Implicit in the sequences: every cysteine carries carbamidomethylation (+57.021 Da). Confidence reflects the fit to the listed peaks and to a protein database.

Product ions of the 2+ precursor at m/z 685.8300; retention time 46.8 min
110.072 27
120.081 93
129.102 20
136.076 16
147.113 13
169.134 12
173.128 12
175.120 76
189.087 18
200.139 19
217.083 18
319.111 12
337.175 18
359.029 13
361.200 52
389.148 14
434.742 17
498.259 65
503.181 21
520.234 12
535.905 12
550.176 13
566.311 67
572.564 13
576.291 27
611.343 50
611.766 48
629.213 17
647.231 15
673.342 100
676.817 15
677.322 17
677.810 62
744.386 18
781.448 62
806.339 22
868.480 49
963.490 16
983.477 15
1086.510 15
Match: [Gln->pyro-Glu]-QEFDSGLLHWR
Reliability: 0.99
Mods: cyclisation to pyroglutamate on the N-terminus
Molecular formula: C63H87N17O18
Matched intensity: 45%
Backbone bonds with an ion: 7 of 10
Protein: AT-rich interactive domain-containing protein 1A (ARID1A, O14497)
Protein positions: 1835-1845
Order not fixed by the main ion series: Q1-D4
Assignments: 110.07 -> imm H | 120.08 -> imm F | 175.12 -> y1 | 361.20 -> y2 | 434.74 -> y7 2+ | 498.26 -> y3 | 503.18 -> b4 | 611.34 -> y4 | 647.23 -> b6 | 677.32 -> precursor-NH3 2+ | 781.45 -> y6 | 868.48 -> y7

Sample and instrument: organism=Homo sapiens. Peptide fragmentation: HCD.